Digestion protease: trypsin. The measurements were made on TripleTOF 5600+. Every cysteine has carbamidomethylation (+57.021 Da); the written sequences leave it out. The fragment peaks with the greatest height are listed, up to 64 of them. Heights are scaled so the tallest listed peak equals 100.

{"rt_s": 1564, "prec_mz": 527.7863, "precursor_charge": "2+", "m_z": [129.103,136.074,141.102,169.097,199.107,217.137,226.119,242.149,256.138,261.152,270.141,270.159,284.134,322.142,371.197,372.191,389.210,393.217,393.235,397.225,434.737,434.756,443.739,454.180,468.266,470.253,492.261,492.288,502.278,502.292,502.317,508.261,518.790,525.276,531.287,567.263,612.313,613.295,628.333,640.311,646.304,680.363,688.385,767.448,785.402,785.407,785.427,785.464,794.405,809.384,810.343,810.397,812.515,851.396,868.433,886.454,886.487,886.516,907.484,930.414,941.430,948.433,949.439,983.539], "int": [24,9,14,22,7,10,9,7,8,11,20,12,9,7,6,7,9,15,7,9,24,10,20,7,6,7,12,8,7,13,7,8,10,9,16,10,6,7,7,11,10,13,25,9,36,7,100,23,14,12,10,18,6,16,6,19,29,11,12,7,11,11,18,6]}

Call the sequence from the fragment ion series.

Neutral precursor mass: 1053.558 Da, from m/z 527.7863 at charge 2+.

In the y series, reading runs from the C-terminus and begins at water plus a proton (19.018):
y2 261.152: +242.134 = a gap that may be E + L/I, or K + N (this step gives no order)
y3 389.210: +128.058 = Q
y4 502.292: +113.082 = L/I
y5 688.385: +186.093 = W
y6 785.427: +97.042 = P
y7 886.487: +101.060 = T
y8 983.539: +97.052 = P
From the end of the y ladder to the whole peptide (MH+): 71.03 = A

Start at 1.007 (a proton) and follow the b series from the N-terminus:
b2 169.097: +168.090 = a gap that may be A + P (this step gives no order)
b3 270.141: +101.044 = T
b? 794.405: +524.264 = an unresolved gap
From the last b ion to the whole peptide (MH+, less water): 242.15 = a gap that may be K + N (this step gives no order)

Combined: APTPWLQ<gap 242.134>. These steps give only the mass of each gap. I and L are not distinguished.

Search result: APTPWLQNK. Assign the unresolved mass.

242.134 = NK (calculated 242.138)
Total: 1053.561 Da calculated, 1053.558 Da from the precursor.

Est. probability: 0.99
Peak assignments:
129.103: y1-H2O
141.102: a2
169.097: b2
199.107: PT internal
242.149: a3
261.152: y2
270.141: b3
372.191: y3-NH3
389.210: y3
393.217: y6++
434.737: y7-H2O++
443.739: y7++
492.261: y8++
502.292: y4
518.790: precursor-H2O++
525.276: PWLQ internal
688.385: y5
785.427: y6
794.405: b7
886.487: y7
983.539: y8